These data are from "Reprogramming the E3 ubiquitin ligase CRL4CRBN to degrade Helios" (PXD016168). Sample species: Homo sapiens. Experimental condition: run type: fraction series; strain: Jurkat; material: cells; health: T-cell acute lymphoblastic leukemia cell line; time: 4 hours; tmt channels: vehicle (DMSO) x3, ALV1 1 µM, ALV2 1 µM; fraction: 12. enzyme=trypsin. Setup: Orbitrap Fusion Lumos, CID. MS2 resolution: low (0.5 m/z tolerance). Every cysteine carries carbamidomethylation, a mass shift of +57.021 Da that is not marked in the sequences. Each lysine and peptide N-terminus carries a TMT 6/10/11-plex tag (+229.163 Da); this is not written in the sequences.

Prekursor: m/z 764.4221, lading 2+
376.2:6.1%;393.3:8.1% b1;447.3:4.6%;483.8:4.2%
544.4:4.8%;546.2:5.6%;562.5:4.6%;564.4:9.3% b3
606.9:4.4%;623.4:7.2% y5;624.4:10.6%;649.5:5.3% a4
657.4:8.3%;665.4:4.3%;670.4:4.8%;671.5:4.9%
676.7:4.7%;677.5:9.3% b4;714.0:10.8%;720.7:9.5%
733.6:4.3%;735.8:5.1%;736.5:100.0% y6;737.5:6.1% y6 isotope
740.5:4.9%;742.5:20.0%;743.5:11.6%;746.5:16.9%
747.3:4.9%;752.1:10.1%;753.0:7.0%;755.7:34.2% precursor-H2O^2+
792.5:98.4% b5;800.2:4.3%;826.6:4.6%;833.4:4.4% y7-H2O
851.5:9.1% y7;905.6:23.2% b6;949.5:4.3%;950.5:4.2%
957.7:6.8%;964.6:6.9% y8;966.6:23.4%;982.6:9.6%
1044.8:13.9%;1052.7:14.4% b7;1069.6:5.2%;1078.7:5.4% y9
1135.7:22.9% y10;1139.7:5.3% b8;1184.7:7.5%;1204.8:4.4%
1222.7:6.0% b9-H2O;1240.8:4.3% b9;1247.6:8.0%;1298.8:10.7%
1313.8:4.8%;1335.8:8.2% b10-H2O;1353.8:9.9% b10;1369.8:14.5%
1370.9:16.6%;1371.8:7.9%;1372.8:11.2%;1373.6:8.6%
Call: YGNLDIFSTLR, 99%
Modified residues: only the fixed ones; Precursor error: +0.0 ppm; Matched intensity: 53%; Cleavages seen: 10 of 10; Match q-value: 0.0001; Precursor neutral mass: 1526.830 Da; Stretches of unproven order: none